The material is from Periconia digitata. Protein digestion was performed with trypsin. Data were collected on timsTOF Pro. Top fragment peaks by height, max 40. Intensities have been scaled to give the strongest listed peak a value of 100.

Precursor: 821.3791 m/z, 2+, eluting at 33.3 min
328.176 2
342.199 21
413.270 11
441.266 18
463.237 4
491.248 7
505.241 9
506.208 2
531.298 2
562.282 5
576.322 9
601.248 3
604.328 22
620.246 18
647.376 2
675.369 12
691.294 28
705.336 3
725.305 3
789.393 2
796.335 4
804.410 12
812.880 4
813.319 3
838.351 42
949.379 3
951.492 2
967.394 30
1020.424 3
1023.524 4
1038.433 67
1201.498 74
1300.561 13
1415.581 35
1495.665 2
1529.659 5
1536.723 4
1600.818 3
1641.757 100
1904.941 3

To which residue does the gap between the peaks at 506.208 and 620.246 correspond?
Here the gap is 114.038, a match for asparagine (N) with its residue mass of 114.043.

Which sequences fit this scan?
ILDVYAEFANDDEK - 0.99

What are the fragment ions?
{"y4+": 506.21, "y5+": 620.25, "y6+": 691.29, "y7+": 838.35, "y8+": 967.39, "y9+": 1038.43, "y10+": 1201.50, "y10++": 601.25, "y11+": 1300.56, "y12+": 1415.58, "b3+": 342.20, "b4+": 441.27, "b5+": 604.33, "b6+": 675.37, "b7+": 804.41, "b8+": 951.49, "b13+": 1495.67, "y8-H2O+": 949.38, "y9-H2O+": 1020.42, "a4+": 413.27, "a6+": 647.38, "p-NH3++": 812.88, "p+": 1641.76, "internal LDVY": 491.25}

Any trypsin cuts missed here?
Missed cleavages: none.